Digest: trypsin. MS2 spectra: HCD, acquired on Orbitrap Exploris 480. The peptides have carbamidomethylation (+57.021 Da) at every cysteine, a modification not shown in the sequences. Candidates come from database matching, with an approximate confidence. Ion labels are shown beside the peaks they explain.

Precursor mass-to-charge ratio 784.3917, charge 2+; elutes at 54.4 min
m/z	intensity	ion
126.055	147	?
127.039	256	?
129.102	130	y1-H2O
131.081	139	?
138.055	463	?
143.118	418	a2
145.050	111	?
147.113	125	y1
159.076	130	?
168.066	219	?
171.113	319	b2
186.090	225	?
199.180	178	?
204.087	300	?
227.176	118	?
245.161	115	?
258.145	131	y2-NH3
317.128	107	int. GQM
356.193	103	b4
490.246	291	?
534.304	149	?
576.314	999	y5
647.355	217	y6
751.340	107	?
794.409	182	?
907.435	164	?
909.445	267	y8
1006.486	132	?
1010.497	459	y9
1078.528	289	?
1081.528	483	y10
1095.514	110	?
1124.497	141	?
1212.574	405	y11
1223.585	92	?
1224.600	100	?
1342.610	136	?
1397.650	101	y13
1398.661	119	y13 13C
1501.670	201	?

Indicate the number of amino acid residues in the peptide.
Its length is 15 residues.

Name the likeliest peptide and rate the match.
AVGQMATDFAPGFQK, probability 0.90

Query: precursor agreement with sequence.
The calculated value is m/z 784.3823, and the resulting error is +12.0 ppm.

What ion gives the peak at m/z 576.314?
The ion observed at m/z 576.314 is y5. It represents the last 5 residues (PGFQK), charge 1+.

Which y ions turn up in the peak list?
y1, y5, y6, y8, y9, y10, y11 and y13.